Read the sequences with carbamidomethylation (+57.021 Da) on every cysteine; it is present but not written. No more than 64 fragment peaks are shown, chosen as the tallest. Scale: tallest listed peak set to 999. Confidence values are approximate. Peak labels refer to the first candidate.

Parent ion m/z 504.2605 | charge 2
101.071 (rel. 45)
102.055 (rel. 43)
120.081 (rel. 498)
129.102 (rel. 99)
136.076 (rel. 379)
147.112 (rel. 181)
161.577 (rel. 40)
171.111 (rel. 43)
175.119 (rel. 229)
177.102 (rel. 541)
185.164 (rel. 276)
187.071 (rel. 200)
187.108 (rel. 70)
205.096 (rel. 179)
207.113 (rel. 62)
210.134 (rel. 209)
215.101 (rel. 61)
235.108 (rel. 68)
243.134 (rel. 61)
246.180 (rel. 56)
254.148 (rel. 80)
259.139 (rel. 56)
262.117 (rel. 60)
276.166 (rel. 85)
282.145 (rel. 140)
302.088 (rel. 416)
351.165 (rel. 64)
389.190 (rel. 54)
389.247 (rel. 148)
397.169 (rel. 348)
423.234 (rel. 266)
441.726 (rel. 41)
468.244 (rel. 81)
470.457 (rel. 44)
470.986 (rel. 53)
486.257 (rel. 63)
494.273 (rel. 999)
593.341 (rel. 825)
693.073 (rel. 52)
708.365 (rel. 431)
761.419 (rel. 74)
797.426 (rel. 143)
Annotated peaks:
175.119 y1
276.166 y2
423.234 y3
494.273 y4
593.341 y5
708.365 y6
187.071 b2
259.139 y2-NH3
282.145 b3-H2O
397.169 b4-H2O
102.055 a1
171.111 int. GL
187.108 int. DV-CO
215.101 int. DV
120.081 imm. F
Potential peptides:
- EGLDVAFTR (prob. 99%)
Theoretical neutral mass: 1006.5084 Da; Error: -1.9 ppm; Backbone bonds with an ion: 7 of 8; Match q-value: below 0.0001; Protein match: Trigger factor (tig, A0A3S6QQN0); Organism: Liquorilactobacillus hordei; Neutral mass: 1006.506 Da; Order taken from the database: E1-G2

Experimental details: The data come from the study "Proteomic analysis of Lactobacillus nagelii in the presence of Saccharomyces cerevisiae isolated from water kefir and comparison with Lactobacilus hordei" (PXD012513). Experimental condition: organism: Liquorilactobacillus hordei; strain: TMW 1.1822; material: whole culture cells; treatment: none (single culture); time: 10 hour; medium: water kefir medium. Digestion enzyme: trypsin. Spectra were acquired by HCD fragmentation; the instrument was Q Exactive HF.